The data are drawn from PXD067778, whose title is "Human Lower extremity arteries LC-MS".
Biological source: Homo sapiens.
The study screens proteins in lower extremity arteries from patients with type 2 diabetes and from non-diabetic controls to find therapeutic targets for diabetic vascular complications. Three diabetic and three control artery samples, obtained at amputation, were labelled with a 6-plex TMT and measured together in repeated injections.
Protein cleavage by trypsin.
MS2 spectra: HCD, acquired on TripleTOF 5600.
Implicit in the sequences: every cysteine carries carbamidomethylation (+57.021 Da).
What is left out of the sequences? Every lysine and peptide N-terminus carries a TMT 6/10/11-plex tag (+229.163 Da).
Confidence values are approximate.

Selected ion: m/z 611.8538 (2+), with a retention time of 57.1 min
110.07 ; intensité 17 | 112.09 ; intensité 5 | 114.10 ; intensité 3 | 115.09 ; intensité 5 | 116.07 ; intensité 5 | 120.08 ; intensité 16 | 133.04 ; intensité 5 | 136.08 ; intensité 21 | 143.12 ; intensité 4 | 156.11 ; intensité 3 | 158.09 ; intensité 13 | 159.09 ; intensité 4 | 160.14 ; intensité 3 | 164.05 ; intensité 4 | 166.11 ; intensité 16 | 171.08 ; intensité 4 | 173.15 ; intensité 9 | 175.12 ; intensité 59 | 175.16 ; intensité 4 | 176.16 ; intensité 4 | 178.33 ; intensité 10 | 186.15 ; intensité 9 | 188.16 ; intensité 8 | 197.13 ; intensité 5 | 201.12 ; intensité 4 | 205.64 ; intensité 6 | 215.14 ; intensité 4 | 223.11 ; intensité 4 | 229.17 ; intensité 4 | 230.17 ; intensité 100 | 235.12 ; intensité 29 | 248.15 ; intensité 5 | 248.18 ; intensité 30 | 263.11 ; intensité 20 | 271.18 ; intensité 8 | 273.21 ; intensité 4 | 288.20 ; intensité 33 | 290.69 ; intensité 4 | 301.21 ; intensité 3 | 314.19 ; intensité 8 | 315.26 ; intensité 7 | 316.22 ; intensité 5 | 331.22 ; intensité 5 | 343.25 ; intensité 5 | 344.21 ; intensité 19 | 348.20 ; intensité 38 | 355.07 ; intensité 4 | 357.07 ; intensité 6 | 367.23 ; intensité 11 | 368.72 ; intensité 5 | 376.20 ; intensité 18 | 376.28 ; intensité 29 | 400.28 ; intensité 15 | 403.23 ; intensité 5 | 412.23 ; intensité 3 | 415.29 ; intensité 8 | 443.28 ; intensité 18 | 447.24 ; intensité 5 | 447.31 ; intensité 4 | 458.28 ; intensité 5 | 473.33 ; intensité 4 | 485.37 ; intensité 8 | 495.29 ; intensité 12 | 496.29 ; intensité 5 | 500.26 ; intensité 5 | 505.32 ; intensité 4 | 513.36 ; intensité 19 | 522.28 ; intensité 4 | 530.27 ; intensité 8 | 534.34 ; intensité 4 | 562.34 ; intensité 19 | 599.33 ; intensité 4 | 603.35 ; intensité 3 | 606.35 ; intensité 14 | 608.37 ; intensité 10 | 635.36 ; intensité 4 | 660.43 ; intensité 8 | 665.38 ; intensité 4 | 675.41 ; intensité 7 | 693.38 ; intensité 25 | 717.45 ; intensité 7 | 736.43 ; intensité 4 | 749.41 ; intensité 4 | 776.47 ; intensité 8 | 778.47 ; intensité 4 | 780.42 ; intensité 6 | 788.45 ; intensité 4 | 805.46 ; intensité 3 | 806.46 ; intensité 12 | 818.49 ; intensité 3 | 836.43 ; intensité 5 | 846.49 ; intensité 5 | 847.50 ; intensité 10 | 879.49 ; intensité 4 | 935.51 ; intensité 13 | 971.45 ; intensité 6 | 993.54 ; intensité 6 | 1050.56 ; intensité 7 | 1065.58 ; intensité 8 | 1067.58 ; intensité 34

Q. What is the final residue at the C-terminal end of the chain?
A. R = arginine.

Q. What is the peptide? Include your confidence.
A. NVYSLEIR
Reliability: 0.99

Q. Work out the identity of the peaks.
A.
  175.12 y1
  288.20 y2
  780.42 y6
  879.49 y7
  344.21 b1
  443.28 b2
  606.35 b3
  693.38 b4
  806.46 b5
  935.51 b6
  158.09 y1-NH3
  271.18 y2-NH3
  788.45 b5-H2O
  316.22 a1
  415.29 a2
  665.38 a4
  778.47 a5
  112.09 imm R-NH3
  136.08 imm Y
  230.17 intact tag

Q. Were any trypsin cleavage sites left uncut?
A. Missed sites: 0.